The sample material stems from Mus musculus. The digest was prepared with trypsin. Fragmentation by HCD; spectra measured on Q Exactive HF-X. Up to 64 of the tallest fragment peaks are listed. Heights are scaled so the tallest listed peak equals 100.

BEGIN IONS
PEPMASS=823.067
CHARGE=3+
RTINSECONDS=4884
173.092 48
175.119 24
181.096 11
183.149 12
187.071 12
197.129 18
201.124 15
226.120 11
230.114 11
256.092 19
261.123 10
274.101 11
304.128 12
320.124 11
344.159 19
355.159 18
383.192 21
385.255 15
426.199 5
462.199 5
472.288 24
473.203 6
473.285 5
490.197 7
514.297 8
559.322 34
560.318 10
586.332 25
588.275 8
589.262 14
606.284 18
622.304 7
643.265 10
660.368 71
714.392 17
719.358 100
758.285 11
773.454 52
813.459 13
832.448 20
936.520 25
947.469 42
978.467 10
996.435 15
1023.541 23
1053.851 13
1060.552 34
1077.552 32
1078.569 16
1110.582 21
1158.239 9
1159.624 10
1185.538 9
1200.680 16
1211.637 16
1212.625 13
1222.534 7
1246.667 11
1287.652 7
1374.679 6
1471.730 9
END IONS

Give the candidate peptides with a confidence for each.
ASYANVFGDAPYTSSYLTSSPIR (0.99)

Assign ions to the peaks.
y1 175.12, b3-H2O 304.13, FGD internal 320.12, y3 385.26, y4 472.29, b5-NH3 490.20, y5 559.32, b6-H2O 588.28, b6-NH3 589.26, b6 606.28, y6 660.37, y7 773.45, y8 936.52, b10 996.44, y9 1023.54, y10 1110.58, y11 1211.64, y12 1374.68, y13 1471.73

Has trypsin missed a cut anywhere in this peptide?
Count: 0.